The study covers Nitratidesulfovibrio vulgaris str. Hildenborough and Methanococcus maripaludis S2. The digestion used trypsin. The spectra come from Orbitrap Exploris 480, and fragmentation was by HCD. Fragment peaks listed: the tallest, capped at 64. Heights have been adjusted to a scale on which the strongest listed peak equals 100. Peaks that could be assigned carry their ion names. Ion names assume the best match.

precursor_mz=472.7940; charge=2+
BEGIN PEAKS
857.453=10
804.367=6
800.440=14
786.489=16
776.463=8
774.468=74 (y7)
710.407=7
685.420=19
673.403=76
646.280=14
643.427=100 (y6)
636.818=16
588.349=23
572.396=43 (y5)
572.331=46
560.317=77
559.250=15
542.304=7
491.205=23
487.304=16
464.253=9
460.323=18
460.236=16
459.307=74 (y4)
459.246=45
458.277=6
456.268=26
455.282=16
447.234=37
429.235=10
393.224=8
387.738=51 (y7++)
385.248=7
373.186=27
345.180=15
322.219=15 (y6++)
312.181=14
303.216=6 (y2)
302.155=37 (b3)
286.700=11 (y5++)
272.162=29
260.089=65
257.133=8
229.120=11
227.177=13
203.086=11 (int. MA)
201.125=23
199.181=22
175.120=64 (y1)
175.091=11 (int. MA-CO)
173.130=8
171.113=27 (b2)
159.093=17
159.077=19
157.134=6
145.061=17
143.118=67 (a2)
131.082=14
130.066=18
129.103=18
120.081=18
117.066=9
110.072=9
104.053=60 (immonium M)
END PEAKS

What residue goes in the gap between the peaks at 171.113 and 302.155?
They sit 131.042 apart, and that matches methionine (M) (residue mass 131.040).

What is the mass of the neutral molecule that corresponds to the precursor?
Mass (neutral) 943.573 Da, computed as (m/z − 1.00728) × 2.

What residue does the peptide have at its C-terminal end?
Arginine [R].

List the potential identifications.
1) GLMALGVKR: 99%
Likely co-fragmented peptide: SGDILFHR/2 at m/z 472.75, with b2 145.06, b3 260.09, y2 312.18, y3 459.25, y4 572.33, y5 685.42, y6 800.44